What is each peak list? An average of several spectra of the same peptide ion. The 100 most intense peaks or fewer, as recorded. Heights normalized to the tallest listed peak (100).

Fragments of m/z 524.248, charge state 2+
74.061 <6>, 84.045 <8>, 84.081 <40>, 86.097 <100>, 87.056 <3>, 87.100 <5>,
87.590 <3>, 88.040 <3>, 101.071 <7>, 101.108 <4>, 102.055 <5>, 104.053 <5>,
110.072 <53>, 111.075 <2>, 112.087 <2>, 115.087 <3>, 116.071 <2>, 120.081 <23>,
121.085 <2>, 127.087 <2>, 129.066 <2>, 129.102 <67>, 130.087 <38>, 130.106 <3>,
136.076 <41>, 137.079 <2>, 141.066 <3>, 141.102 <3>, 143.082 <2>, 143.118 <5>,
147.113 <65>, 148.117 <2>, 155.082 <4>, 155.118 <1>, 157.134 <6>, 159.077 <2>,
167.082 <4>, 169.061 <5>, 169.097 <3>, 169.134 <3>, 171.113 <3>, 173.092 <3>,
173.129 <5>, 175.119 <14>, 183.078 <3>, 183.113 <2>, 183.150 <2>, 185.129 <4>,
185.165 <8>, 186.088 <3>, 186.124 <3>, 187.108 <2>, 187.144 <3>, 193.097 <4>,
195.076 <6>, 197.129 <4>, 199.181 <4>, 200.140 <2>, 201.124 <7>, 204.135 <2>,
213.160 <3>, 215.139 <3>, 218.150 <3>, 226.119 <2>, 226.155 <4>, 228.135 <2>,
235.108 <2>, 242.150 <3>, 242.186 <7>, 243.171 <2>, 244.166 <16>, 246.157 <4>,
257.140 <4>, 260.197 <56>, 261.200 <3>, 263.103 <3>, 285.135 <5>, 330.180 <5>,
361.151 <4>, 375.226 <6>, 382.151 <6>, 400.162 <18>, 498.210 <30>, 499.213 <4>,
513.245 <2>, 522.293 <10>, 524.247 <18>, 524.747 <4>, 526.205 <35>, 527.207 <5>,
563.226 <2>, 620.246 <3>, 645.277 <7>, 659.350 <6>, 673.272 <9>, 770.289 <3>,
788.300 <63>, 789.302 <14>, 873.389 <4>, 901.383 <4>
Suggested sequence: Q(-17.03)GGYHFDLK
Confidence: secure
Theoretical neutral mass: 1046.4821 Da
Intensity explained: 79%
Cleavages seen: 6 of 8
Protein: Iron-sulfur cluster assembly protein CyaY (cyaY, P27838)
Species: Escherichia coli
Labelled peaks: 84.045 = a1 | 84.081 = immonium K-NH3 | 86.097 = immonium L/I | 87.100 = immonium L/I isotope | 88.040 = immonium D | 101.108 = immonium K | 110.072 = immonium H | 111.075 = immonium H isotope | 120.081 = immonium F | 121.085 = immonium F isotope | 129.102 = y1-H2O | 130.087 = y1-NH3 | 130.106 = y1-H2O isotope | 136.076 = immonium Y | 137.079 = immonium Y isotope | 141.066 = a2 | 147.113 = y1 | 148.117 = y1 isotope | 169.061 = b2 | 235.108 = int(FD-CO) | 242.186 = y2-H2O | 243.171 = y2-NH3 | 257.140 = int(HF-CO) | 260.197 = y2 | 261.200 = y2 isotope | 263.103 = int(FD) | 285.135 = int(HF) | 330.180 = y5++ | 375.226 = y3 | 400.162 = int(HFD) | 498.210 = a5 | 499.213 = a5 isotope | 513.245 = int(HFDL) | 522.293 = y4 | 524.247 = precursor++ | 524.747 = precursor++ isotope | 526.205 = b5 | 527.207 = b5 isotope | 563.226 = int(YHFD) | 645.277 = a6 | 659.350 = y5 | 673.272 = b6 | 770.289 = b7-H2O | 788.300 = b7 | 789.302 = b7 isotope | 873.389 = a8 | 901.383 = b8

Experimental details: Organism(s): Escherichia coli. MS2 fragmentation method: HCD.